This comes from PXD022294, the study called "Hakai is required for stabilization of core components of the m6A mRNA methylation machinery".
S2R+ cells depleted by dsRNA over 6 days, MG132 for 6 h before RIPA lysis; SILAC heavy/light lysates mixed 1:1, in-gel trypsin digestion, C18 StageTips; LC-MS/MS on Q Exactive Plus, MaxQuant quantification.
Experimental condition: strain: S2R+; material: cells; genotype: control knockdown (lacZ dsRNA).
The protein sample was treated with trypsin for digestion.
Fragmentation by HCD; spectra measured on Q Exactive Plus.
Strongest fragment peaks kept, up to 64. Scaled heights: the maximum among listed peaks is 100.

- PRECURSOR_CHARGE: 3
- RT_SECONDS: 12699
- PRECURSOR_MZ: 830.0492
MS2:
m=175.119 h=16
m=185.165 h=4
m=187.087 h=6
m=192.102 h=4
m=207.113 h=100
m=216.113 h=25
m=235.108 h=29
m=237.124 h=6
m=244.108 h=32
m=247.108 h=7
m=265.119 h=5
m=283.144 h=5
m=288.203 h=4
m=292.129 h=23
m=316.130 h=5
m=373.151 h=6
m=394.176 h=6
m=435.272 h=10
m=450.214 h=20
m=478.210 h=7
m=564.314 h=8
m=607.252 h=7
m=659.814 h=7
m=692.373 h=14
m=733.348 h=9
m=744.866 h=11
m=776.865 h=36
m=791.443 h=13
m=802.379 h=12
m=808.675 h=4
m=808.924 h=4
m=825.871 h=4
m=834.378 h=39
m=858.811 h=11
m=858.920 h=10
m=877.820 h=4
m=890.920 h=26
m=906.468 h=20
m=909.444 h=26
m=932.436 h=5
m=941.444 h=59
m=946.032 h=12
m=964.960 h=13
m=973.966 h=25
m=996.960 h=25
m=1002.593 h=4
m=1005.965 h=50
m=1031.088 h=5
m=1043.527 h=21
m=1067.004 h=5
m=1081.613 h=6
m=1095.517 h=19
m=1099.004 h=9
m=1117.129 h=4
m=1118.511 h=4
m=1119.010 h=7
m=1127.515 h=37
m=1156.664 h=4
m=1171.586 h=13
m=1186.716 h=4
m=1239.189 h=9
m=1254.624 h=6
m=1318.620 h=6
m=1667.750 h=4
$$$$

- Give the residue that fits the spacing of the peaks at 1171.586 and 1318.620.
  That is a gap of 147.034, so it matches methionine (M) with oxidation (residue mass 147.035).

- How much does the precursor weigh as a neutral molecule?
  Subtract 1.00728 from the m/z and multiply the result by 3: 2487.126 Da.

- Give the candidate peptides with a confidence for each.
  SFGWETLDSFM[+15.9949]QHDVQEFLR, near certain, 99%

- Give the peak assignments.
    175.119 y1+ +R
  288.203 y2+ +L
  435.272 y3+ +F
  564.314 y4+ +E
  692.373 y5+ +Q
  791.443 y6+ +V
  906.468 y7+ +D
  1043.527 y8+ +H
  1171.586 y9+ +Q
  1318.620 y10+ +M[+15.9949]
  659.814 y10++
  733.348 y11++ +F
  776.865 y12++ +S
  1667.750 y13+ +D
  834.378 y13++
  890.920 y14++ +L
  941.444 y15++ +T
  1005.965 y16++ +E
  1099.004 y17++ +W
  1127.515 y18++ +G
  235.108 b2+ +SF
  292.129 b3+ +G
  478.210 b4+ +W
  607.252 b5+ +E
  1254.624 y10-CH4SO+
  744.866 y12-CH4SO++
  802.379 y13-CH4SO++
  825.871 y13-NH3++
  858.920 y14-CH4SO++
  909.444 y15-CH4SO++
  932.436 y15-H2O++
  973.966 y16-CH4SO++
  996.960 y16-H2O++
  1067.004 y17-CH4SO++
  1095.517 y18-CH4SO++
  1118.511 y18-H2O++
  1119.010 y18-NH3++
  207.113 a2+
  450.214 a4+
  216.113 internal GW-CO
  244.108 internal GW
  316.130 internal WE
  373.151 internal GWE

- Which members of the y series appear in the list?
  y1, y2, y3, y4, y5, y6, y7, y8, y9, y10, y11, y12, y13, y14, y15, y16, y17 and y18.

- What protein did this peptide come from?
  Ubiquitin carboxyl-terminal hydrolase 7 (Usp7, Q9VYQ8), residues 309 to 328.

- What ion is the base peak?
  The ion a2+ gives the peak at m/z 207.113; it corresponds to the first 2 residues (SF), charge 1+, minus CO.

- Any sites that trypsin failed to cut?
  None.